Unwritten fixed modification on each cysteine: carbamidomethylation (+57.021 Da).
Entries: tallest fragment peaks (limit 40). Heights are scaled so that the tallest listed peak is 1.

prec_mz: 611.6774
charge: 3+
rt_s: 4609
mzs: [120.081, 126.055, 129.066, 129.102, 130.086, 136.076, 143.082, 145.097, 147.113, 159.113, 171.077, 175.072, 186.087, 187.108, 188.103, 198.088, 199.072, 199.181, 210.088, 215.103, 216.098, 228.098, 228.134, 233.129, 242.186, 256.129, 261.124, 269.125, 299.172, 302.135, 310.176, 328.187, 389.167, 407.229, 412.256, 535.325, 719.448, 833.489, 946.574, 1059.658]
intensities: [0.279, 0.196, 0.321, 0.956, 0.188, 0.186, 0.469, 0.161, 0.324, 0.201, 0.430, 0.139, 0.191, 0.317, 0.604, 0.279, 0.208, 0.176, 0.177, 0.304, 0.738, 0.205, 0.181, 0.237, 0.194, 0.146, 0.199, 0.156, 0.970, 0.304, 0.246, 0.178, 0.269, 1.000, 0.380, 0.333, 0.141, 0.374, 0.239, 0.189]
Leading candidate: NTASSVDVLINALKPYK
Posterior probability: 99%
Share of listed intensity explained: 80%; Backbone bonds with an ion: 9 of 16; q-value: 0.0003; Protein's organism: Treponema denticola; Precursor neutral mass: 1832.010 Da; Stretches of unproven order: N1-T2, A3-V8, A12-L13
Ions assigned: 147.113 is y1 | 310.176 is y2 | 407.229 is y3 | 535.325 is y4 | 719.448 is y6 | 833.489 is y7 | 946.574 is y8 | 1059.658 is y9 | 216.098 is b2 | 129.102 is y1-H2O | 130.086 is y1-NH3 | 198.088 is b2-H2O | 199.072 is b2-NH3 | 269.125 is b3-H2O | 188.103 is a2 | 159.113 is SV-CO internal | 175.072 is SS internal | 186.087 is NA internal | 187.108 is SV internal | 215.103 is VD internal | 228.134 is IN internal | 233.129 is PY-CO internal | 242.186 is LK internal | 261.124 is PY internal | 299.172 is INA internal | 302.135 is SVD internal | 328.187 is DVL internal | 389.167 is SSVD internal | 412.256 is LINA internal | 136.076 is Imm-Y

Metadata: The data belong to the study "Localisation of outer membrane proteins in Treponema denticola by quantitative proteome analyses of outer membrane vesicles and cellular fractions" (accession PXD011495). Organism: Treponema denticola ATCC 35405. Conditions of this sample: strain: ATCC 35405. The sample was digested using trypsin. Measured on Q Exactive (HCD).